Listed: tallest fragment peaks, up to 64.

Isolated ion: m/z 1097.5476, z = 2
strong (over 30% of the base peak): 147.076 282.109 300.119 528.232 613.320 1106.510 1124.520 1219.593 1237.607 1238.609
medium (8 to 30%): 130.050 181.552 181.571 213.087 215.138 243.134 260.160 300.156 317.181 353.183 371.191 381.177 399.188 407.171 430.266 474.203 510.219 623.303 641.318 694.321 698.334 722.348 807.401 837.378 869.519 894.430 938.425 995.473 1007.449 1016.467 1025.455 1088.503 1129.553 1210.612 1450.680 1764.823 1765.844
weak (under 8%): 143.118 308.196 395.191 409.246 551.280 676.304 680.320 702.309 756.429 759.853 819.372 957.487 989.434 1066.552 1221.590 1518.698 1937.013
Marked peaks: b12 13C (1238.609), b12 (1237.607), y1 (147.076), b11 (1124.520), PDSVE internal (528.232), b11-H2O (1106.510), PDS internal (300.119), b12-H2O (1219.593), PDS-H2O internal (282.109), y2 (260.160), PDSVEI internal (641.318), y1-NH3 (130.050), PD internal (213.087), y4 (430.266), b10 (1025.455), b10-H2O (1007.449), PDSV internal (399.188), a2 (215.138), b2 (243.134), b17 (1764.823), b8 (837.378), b7 (722.348), y3-NH3 (300.156), y3 (317.181), b9 (938.425), y9 (957.487), b8-H2O (819.372), b15-H2O (1518.698), b15-H2O(2+) (759.853)
Likeliest peptide: ELTSPGHDTSVLPDSVEIGLQ
P(correct): 0.99
Modified residues: none
Mass error: +0.2 ppm
Intensity explained: 63%
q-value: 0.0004
Protein match: Neurochondrin (NCDN, Q9UBB6)
Protein positions: 499-519
Precursor neutral mass: 2193.081 Da
Order taken from the database: E1-L2, T3-H7, P13-E17

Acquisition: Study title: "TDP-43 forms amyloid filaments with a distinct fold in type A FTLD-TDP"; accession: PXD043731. Source organism: Homo sapiens. Proteolysis: chymotrypsin. Instrument: Orbitrap Eclipse (fragmentation by HCD).